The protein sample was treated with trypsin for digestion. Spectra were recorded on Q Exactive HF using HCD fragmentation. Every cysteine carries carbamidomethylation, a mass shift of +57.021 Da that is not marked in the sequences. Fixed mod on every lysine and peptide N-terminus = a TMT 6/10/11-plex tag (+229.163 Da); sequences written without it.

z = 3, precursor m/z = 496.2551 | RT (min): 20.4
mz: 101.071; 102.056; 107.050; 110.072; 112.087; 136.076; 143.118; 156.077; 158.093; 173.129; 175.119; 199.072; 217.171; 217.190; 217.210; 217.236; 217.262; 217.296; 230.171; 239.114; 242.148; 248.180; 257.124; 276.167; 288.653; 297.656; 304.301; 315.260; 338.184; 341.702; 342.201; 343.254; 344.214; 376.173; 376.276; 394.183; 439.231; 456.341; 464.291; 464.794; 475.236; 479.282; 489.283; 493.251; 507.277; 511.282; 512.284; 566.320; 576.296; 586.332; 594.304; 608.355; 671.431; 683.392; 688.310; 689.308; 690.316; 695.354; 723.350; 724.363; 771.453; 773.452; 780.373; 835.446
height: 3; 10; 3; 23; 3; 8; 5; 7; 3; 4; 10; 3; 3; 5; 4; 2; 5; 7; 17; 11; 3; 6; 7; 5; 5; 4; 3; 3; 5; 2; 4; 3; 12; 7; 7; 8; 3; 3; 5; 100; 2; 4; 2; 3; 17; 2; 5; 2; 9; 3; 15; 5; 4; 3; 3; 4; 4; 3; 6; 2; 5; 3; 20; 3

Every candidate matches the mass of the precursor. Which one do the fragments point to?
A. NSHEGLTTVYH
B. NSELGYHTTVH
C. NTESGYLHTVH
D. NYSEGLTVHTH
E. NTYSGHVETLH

The answer is D. Matches (b and y ions) = 2 for A, 4 for B, 3 for C, 10 for D and 3 for E.

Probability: 0.99
Matched peaks: imm(E) at 102.056, imm(H) at 110.072, imm(Y) at 136.076, y1 at 156.077, whole tag at 230.171, y2-H2O at 239.114, y2 at 257.124, y5++ at 297.656, int TVH at 338.184, b1 at 344.214, y3-H2O at 376.173, y3 at 394.183, int TVHT at 439.231, y4-H2O at 475.236, a2 at 479.282, y4 at 493.251, b2 at 507.277, a3 at 566.320, b3-H2O at 576.296, b3 at 594.304, a4 at 695.354, b4 at 723.350, b5 at 780.373